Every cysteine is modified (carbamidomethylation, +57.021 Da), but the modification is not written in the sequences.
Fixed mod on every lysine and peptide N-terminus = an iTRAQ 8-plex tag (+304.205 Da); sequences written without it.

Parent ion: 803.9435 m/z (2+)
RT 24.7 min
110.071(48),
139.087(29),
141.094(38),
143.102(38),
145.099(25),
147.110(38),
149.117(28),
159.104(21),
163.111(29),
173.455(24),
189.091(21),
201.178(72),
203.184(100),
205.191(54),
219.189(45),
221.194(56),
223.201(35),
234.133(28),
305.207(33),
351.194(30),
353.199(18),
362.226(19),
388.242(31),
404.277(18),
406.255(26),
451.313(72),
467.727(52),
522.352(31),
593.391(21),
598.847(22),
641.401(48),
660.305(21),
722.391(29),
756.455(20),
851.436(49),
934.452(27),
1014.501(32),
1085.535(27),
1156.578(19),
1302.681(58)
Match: TSTQEYAAK
P(correct): 0.99
Other contenders: none
Formula: C56[13C]14H115N17[15N]2O23
Share of listed intensity explained: 23%
Cleavages seen: 6 of 8
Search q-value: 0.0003
Residues whose order the peaks leave open: S2-Q4
Ion assignments: 406.26 is b1, 451.31 is y1, 522.35 is y2, 593.39 is y3, 722.39 is b4, 756.46 is y4, 851.44 is b5, 1014.50 is b6, 1085.54 is b7, 1156.58 is b8

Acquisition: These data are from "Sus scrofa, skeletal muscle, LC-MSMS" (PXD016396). Source species: Sus scrofa domesticus. Conditions of this sample: run type: fraction series; strain: Duroc x Landrace x Large White crossbred; material: longissimus dorsi skeletal muscle; multiplexed diets: control (1.31% lysine), lysine deficiency (0.83% lysine), lysine rescue, pooled reference; fraction: 8. Cleaved with trypsin. Instrument: Orbitrap Fusion; fragmentation: HCD.